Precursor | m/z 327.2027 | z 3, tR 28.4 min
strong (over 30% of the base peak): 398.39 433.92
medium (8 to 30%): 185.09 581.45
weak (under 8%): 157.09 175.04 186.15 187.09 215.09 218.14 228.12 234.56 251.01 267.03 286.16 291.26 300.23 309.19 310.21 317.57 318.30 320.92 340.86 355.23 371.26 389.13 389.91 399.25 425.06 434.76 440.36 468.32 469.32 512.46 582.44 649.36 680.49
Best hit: IADVLIHAK (confident, 99%)
Theoretical neutral mass: 978.5862 Da
Mass error: +0.1 ppm
Share of listed intensity explained: 79%
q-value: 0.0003
Measured neutral mass: 978.586 Da
Order not shown by the fragments: H7-K9
Fragment assignments:
  433.92 y8++
  398.39 y7++
  185.09 b2+
  581.45 y5+
  340.86 y6++
  468.32 y4+
  355.23 y3+
  399.25 b4+
  582.44 y5+ iso1
  469.32 y4+ iso1
  680.49 y6+

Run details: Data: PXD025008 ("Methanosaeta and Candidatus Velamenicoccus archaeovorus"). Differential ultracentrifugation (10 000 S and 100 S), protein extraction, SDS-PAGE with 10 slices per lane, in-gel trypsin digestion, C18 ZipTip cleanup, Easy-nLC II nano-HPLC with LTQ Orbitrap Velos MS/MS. Peptides were produced with trypsin as the protease. Spectra were acquired by CID fragmentation; the instrument was LTQ Orbitrap Velos. Fragment m/z values are accurate only to about 0.5.